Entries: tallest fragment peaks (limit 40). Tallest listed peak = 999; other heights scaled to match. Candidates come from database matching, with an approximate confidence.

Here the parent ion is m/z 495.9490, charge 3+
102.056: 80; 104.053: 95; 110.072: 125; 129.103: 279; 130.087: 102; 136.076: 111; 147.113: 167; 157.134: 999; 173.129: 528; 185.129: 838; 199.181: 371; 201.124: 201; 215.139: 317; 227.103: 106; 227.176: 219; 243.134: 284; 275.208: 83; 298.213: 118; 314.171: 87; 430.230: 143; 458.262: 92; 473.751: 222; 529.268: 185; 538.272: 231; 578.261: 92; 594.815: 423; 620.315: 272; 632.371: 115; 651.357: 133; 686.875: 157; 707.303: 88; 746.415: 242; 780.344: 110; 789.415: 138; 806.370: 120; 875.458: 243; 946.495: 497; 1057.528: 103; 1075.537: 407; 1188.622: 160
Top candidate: IAILEAENTQQKK
Reliability: firm, 99%
Not ruled out: none in contention
Molecular formula: C64H112N18O22; Precursor error: +3.6 ppm; Matched intensity: 76%; Cleavages seen: 10 of 12; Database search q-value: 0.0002; Observed mass: 1484.825 Da
Interpreted peaks: a2 157.13; b2 185.13; y8 946.50; y10^2 594.82; y9 1075.54; internal-IL-CO 199.18; internal-LE-CO 215.14; internal-LE 243.13; y1-H2O 129.10; y7 875.46; y6 746.42; y9^2 538.27; y8^2 473.75; internal-IL 227.18; y9-H2O^2 529.27; y1 147.11; y10 1188.62; y12^2 686.88; y11^2 651.36; b3 298.21; y5 632.37; y9-H2O 1057.53; y1-NH3 130.09; internal-LEA 314.17; y2 275.21; immonium E 102.06

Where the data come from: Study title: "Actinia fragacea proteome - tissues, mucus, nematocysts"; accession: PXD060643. The sample was obtained from Actinia fragacea. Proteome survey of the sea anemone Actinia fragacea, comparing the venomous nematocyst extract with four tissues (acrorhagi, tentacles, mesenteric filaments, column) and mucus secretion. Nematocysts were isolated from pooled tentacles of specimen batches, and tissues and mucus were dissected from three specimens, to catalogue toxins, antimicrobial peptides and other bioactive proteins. Sample details: extract: SDT buffer protein extract, trypsin digest. The protease used was trypsin. Recorded with HCD fragmentation (instrument: Q Exactive HF).